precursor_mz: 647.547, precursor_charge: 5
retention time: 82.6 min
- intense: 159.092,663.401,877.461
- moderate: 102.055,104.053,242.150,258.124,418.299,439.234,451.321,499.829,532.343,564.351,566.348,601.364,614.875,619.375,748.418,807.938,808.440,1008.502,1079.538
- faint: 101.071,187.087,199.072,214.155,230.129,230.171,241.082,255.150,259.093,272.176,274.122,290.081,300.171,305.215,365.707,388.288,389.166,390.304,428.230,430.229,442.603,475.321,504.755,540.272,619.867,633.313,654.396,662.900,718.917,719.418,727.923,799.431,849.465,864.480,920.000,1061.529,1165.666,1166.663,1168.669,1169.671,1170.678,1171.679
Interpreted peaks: y(1) = 451.321; y(2) = 566.348; y(3)^2 = 499.829; y(4)^2 = 564.351; y(5)^2 = 614.875; y(6)^2 = 663.401; y(6)^3 = 442.603; y(7)^2 = 727.923; y(8)^2 = 807.938; y(9)^2 = 864.480; b(1) = 418.299; b(2) = 475.321; b(3) = 532.343; b(4) = 619.375; b(5) = 748.418; b(6) = 877.461; b(7) = 1008.502; b(8) = 1079.538; y(6)-H2O^2 = 654.396; y(7)-H2O^2 = 718.917; y(8)-NH3^2 = 799.431; y(10)-NH3^2 = 920.000; b(4)-H2O = 601.364; b(8)-H2O = 1061.529; a(1) = 390.304; a(6) = 849.465; internal LQ-CO = 214.155; internal AW-CO = 230.129; internal EE-H2O = 241.082; internal LQ = 242.150; internal AW = 258.124; internal EE = 259.093; internal WL-CO = 272.176; internal IC(cam) = 274.122; internal C(cam)E = 290.081; internal WL = 300.171; internal MAW = 389.166; internal WLQ = 428.230; imm. Q = 101.071; imm. E = 102.055; imm. M = 104.053; imm. W = 159.092; whole tag = 305.215; y(7)-H2O^2+i = 719.418; y(8)^2+i = 808.440
Top candidate: (tmtpro)-IGGSEEMAWLQIC(cam)EPTEK(tmtpro)DK(tmtpro)
Estimated confidence: 99%
PTMs: a TMTpro tag on the N-terminus, carbamidomethylation on C13, a TMTpro tag on K18 and a TMTpro tag on K20
Matched intensity: 84%
Bond coverage: 17 of 19
Organism: Mus musculus
Measured neutral mass: 3232.699 Da
Order taken from the database: W9-Q11

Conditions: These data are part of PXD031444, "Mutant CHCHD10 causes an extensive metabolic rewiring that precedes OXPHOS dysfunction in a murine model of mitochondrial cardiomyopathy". Species: Mus musculus. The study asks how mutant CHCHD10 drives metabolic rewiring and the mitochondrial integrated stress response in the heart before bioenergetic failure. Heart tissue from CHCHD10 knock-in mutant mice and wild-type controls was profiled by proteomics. Experimental condition: material: heart. Digestion of the proteins employed trypsin. Instrument = Orbitrap Fusion Lumos; fragmentation = HCD.